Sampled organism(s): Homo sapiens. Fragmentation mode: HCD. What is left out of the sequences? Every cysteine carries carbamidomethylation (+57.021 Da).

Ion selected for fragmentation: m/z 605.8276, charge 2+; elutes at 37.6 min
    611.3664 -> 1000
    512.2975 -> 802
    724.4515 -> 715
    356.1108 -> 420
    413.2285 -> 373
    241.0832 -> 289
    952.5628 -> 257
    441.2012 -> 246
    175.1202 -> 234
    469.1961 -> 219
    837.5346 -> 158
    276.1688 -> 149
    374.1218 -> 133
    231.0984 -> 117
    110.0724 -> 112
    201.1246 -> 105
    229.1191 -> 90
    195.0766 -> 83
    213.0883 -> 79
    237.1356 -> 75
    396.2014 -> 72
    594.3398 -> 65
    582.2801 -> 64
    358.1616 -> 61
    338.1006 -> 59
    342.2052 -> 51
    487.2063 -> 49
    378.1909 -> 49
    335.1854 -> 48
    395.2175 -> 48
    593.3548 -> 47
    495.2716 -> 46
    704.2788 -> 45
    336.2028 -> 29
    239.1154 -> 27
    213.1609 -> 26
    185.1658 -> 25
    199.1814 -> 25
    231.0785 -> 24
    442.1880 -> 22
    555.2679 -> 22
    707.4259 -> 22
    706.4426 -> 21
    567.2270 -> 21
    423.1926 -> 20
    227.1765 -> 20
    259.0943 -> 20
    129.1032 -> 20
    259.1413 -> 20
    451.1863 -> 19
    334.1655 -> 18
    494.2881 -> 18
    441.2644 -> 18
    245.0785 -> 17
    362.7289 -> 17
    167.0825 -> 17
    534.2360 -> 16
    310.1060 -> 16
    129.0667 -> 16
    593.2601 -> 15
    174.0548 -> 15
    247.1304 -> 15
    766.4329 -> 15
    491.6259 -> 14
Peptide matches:
#1 EEDLLVVHTR | 99%
Monoisotopic mass: 1209.6354 Da; Error: +4.4 ppm; Neutral mass: 1209.641 Da
Explained peaks: 110.0724 imm H, 175.1202 y1, 185.1658 internal LV-CO, 199.1814 internal LL-CO, 201.1246 internal DL-CO, 213.1609 internal LV, 227.1765 internal LL, 229.1191 internal DL, 231.0984 a2, 237.1356 internal VH, 239.1154 internal HT, 241.0832 b2-H2O, 245.0785 internal ED, 259.0943 b2, 259.1413 y2-NH3, 276.1688 y2, 336.2028 internal VVH, 342.2052 internal DLL, 356.1108 b3-H2O, 358.1616 internal EDL, 362.7289 y6++, 374.1218 b3, 395.2175 y3-H2O, 396.2014 y3-NH3, 413.2285 y3, 469.1961 b4-H2O, 487.2063 b4, 494.2881 y4-H2O, 495.2716 y4-NH3, 512.2975 y4, 582.2801 b5-H2O, 593.3548 y5-H2O, 594.3398 y5-NH3, 611.3664 y5, 706.4426 y6-H2O, 707.4259 y6-NH3, 724.4515 y6, 837.5346 y7, 952.5628 y8